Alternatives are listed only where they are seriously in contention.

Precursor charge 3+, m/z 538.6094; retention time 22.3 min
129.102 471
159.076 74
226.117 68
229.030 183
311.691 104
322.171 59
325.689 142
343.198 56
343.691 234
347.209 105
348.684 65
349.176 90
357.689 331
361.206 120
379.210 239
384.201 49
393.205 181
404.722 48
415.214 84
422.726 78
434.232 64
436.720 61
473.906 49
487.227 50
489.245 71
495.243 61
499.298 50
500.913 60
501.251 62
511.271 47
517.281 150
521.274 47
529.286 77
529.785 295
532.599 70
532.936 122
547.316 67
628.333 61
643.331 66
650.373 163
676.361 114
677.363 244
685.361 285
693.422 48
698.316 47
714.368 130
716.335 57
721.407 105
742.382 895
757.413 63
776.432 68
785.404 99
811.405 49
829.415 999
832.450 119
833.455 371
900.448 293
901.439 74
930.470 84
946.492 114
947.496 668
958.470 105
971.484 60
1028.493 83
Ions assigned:
* 343.198 = y3 +PNL
* 499.298 = y4 +R
* 628.333 = y5 +E
* 685.361 = y6 +G
* 742.382 = y7 +G
* 829.415 = y8 +S
* 415.214 = y8²⁺
* 900.448 = y9 +A
* 971.484 = y10 +A
* 1028.493 = y11 +G
* 643.331 = b6
* 322.171 = b6²⁺
* 714.368 = b7 +A
* 357.689 = b7²⁺
* 785.404 = b8 +A
* 393.205 = b8²⁺
* 436.720 = b9²⁺ +S
* 811.405 = y8-H2O
* 650.373 = b7-CH4SO
* 348.684 = b7-H2O²⁺
* 349.176 = b7-NH3²⁺
* 721.407 = b8-CH4SO
* 384.201 = b8-H2O²⁺
* 757.413 = a8
* 532.599 = precursor-H2O³⁺
* 532.936 = precursor-NH3³⁺
* 159.076 = internal-AS
* 226.117 = internal-PGA
Match: KRM[+15.9949]GPGAASGGERPNL
Match probability: 98%
Could also be: none found
Mods: oxidation on M3 | Molecular formula: C65H112N24O22S | Theoretical neutral mass: 1612.8104 Da | Error: -2.5 ppm | Intensity explained: 49% | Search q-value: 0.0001 | From protein: Ras-related protein Rab-1B (RAB1B, Q9H0U4) | Location: 171-186 | Taxon: Homo sapiens | Order not shown by the fragments: K1-P5, P14-L16

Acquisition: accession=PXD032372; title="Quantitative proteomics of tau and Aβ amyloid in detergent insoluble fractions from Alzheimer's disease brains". Sampled organism(s): Homo sapiens. Sample details: material: frontal cortex; clinical group: Alzheimer's disease. Proteins were digested with Lys-N. Instrument and fragmentation method: Orbitrap Eclipse, HCD.